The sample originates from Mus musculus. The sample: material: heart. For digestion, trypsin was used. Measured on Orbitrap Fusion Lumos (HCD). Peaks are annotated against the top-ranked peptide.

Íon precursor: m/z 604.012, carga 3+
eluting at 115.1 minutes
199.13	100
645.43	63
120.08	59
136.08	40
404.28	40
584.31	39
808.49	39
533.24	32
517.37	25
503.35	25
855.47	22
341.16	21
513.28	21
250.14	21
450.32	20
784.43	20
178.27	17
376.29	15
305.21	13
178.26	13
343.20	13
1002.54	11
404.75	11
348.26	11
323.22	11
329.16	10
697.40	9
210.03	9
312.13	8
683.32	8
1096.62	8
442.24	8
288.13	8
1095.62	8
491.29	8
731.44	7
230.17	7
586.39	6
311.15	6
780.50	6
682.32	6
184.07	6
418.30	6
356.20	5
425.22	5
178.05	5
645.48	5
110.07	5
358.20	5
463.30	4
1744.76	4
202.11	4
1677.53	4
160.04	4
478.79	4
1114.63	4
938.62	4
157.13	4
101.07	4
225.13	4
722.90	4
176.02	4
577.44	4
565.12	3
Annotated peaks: 329.16 y3 +GD(-18.01)R | 442.24 y4 +I | 513.28 y5 +A | 584.31 y6 +A | 697.40 y7 +I | 784.43 y8 +S | 855.47 y9 +A | 1002.54 y10 +F | 404.28 b1 +(+304.21)-V | 517.37 b2 +I | 645.43 b3 +Q | 808.49 b4 +Y | 311.15 y3-H2O | 312.13 y3-NH3 | 425.22 y4-NH3 | 1095.62 b7-H2O | 376.29 a1 | 780.50 a4 | 343.20 internal ASIA | 101.07 imm(Q) | 120.08 imm(F) | 136.08 imm(Y) | 305.21 intact tag | 1096.62 b7-H2O M+1
Plausible peptides:
1. (+304.21)-VIQYFASIAAIGD(-18.01)R (confidence 85%)
Modifications: a TMTpro tag on the N-terminus and dehydration on D13
Monoisotopic mass: 1809.0110 Da
Explained intensity: 53%
Cleavages seen: 11 of 13
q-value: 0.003